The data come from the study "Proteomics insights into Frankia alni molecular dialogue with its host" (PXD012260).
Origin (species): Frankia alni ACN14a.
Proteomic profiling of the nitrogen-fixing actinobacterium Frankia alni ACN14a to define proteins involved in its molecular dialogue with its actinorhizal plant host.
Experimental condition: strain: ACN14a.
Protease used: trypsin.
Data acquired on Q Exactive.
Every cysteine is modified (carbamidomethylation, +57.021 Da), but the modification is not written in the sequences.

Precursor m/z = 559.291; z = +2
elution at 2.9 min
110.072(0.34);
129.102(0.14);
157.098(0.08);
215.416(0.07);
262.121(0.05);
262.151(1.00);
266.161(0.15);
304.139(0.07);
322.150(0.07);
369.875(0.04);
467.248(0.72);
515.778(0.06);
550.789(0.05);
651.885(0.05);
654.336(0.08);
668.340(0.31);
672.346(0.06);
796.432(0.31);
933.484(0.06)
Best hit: SPHKYKDSR
Confidence: 0.99
Close rivals: nothing close
Mods: none; Cleavages seen: 5 of 8; Protein: Small ribosomal subunit protein uS10 (rpsJ, Q0RRS2); Organism: Frankia alni; Observed mass: 1116.567 Da; Residues whose order the peaks leave open: Y5-D7, S8-R9
Marked peaks: y2 262.151; y7++ 467.248; immonium H 110.072; y6 796.432; y5 668.340; internal HK 266.161; a2 157.098; b3-H2O 304.139; b3 322.150; y8++ 515.778; y7 933.484; precursor-NH3++ 550.789